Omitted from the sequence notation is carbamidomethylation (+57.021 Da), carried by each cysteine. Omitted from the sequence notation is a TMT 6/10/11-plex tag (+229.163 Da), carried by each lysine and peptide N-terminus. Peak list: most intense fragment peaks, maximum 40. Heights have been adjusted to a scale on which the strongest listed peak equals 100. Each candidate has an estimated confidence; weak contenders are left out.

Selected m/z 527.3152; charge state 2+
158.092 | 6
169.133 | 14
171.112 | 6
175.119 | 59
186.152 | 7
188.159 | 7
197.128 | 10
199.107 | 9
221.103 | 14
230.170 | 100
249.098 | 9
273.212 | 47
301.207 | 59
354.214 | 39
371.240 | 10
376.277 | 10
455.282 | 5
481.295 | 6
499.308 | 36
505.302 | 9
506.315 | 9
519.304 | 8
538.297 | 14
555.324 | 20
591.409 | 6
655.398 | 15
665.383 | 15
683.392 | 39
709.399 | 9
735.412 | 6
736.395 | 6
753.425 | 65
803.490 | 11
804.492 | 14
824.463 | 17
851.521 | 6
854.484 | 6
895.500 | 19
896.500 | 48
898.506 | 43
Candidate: APTPSPVR, 0.98
Monoisotopic mass: 1052.6181 Da
Precursor error: -2.2 ppm
Explained intensity: 69%
Bonds covered: 4 of 7
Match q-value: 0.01
Protein: Titin (Ttn, A2ASS6)
Protein's organism: Mus musculus
Precursor neutral mass: 1052.616 Da
Residues whose order the peaks leave open: P2-T3, P4-S5, P6-V7
Assigned peaks:
158.092 | 6 <y1-NH3>
169.133 | 14 <internal PV-CO>
171.112 | 6 <internal PT-CO>
175.119 | 59 <y1>
186.152 | 7 <?>
188.159 | 7 <?>
197.128 | 10 <internal PV>
199.107 | 9 <internal PT>
221.103 | 14 <?>
230.170 | 100 <cleaved tag>
249.098 | 9 <?>
273.212 | 47 <a1>
301.207 | 59 <b1>
354.214 | 39 <y3-NH3>
371.240 | 10 <y3>
376.277 | 10 <?>
455.282 | 5 <?>
481.295 | 6 <b3-H2O>
499.308 | 36 <b3>
505.302 | 9 <?>
506.315 | 9 <?>
519.304 | 8 <?>
538.297 | 14 <y5-NH3>
555.324 | 20 <y5>
591.409 | 6 <?>
655.398 | 15 <a5>
665.383 | 15 <b5-H2O>
683.392 | 39 <b5>
709.399 | 9 <?>
735.412 | 6 <y7-H2O>
736.395 | 6 <y7-NH3>
753.425 | 65 <y7>
803.490 | 11 <?>
804.492 | 14 <?>
824.463 | 17 <?>
851.521 | 6 <?>
854.484 | 6 <?>
895.500 | 19 <?>
896.500 | 48 <?>
898.506 | 43 <?>

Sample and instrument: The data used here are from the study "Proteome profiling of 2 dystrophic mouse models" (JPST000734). This sample is of Mus musculus origin. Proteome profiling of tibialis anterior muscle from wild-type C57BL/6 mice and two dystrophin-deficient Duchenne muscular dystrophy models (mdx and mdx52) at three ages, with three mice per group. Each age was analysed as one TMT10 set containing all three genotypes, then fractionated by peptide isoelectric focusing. Experimental condition: strain: C57BL/6 background; material: tibialis anterior muscle; health: mixed: healthy and Duchenne muscular dystrophy models; time: 16 weeks of age; multiplexed genotypes: wild type, mdx, mdx52 (3 mice each). Digestion protease: trypsin. Acquisition: HCD on Q Exactive.